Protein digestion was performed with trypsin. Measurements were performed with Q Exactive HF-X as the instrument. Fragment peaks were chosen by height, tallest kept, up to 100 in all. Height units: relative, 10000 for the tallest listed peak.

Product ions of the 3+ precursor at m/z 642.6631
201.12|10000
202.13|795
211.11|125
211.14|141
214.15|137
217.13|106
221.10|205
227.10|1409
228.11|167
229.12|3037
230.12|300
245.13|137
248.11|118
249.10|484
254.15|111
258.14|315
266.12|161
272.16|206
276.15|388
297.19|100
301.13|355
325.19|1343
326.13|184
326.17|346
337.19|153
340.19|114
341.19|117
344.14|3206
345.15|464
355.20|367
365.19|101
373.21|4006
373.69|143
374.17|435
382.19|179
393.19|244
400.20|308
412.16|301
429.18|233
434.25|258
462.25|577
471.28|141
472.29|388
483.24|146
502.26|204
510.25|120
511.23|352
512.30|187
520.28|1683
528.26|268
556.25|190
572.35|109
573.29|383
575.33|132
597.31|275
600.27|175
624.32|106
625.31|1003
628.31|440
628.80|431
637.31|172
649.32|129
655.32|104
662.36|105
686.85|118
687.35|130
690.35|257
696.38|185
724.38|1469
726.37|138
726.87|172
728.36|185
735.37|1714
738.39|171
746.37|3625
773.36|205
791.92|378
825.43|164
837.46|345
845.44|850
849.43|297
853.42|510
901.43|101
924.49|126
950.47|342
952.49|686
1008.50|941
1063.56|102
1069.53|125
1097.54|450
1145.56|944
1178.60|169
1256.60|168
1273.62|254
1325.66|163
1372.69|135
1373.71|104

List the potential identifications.
- DLDLPVQHYVPEFPEK	99%

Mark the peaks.
201.12	a2
373.21	y3
746.37	y6
344.14	b3
229.12	b2
735.37	y12²⁺
520.28	y4
724.38	PVQHYV internal
625.31	PVQHY internal
1145.56	y9
1008.50	y8
845.44	y7
628.31	y10-H2O²⁺
374.17	PEF internal
628.80	y10-NH3²⁺
276.15	y2
573.29	y9²⁺
791.92	y13²⁺
355.20	y3-H2O
301.13	HY internal
326.17	DLP internal
258.14	y2-H2O
400.20	HYV internal
849.43	y14²⁺
528.26	VQHY internal
1273.62	y10
502.26	y4-H2O
728.36	y6-H2O
326.13	b3-H2O
600.27	PEFPE internal
726.87	y12-NH3²⁺
637.31	y10²⁺
1256.60	y10-NH3
373.69	y6²⁺
726.37	y12-H2O²⁺
245.13	FP internal
1372.69	y11
687.35	y11²⁺+i
649.32	y5
211.11	b2-H2O
686.85	y11²⁺
901.43	b8-NH3
365.19	VQH internal

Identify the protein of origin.
Serine beta-lactamase-like protein LACTB, mitochondrial (Lactb, D3ZFJ6), residues 182 to 197.

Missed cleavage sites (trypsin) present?
It has none.

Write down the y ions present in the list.
y2, y3, y4, y5, y6, y7, y8, y9, y10, y11, y12, y13 and y14.